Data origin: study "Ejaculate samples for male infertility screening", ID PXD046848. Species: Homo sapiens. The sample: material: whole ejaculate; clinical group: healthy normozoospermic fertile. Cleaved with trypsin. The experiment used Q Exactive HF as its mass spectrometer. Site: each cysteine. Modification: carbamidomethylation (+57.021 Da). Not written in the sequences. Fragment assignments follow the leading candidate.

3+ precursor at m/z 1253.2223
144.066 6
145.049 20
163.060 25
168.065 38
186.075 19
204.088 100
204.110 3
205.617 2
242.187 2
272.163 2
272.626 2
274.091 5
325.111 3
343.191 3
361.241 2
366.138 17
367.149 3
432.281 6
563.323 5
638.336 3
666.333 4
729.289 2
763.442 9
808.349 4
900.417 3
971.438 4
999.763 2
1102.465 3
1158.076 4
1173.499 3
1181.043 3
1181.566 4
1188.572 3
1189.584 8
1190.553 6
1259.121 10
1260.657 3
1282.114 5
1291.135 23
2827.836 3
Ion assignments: ox HexNAc fragment = 144.07; ox HexNAc-2H2O = 168.07; ox HexNAc-H2O = 186.08; ox HexNAc = 204.09; y2-H2O = 242.19; b4 = 343.19; y3 = 361.24; ox HexHexNAc = 366.14; y4 = 432.28; y5 = 563.32; a6 = 638.34; b6 = 666.33; y7 = 763.44; b8 = 900.42; b9 = 971.44; b10 = 1102.47; b11 = 1173.50; Y0++ = 1189.58; Y1++ = 1291.14
Top hit: LAGTWHSM[Oxidation]AMATNN[Glycan:HexNAc2Hex6]ISLMATLK via the M+1 peak (prob. 90%)
Calculated monoisotopic mass: 3755.6349 Da | Share of listed intensity explained: 69% | Bonds covered: 10 of 21 | Taxon: Homo sapiens | Order taken from the database: L1-T4, W5-H6, S7-M8, T12-I15, S16-L17, T20-K22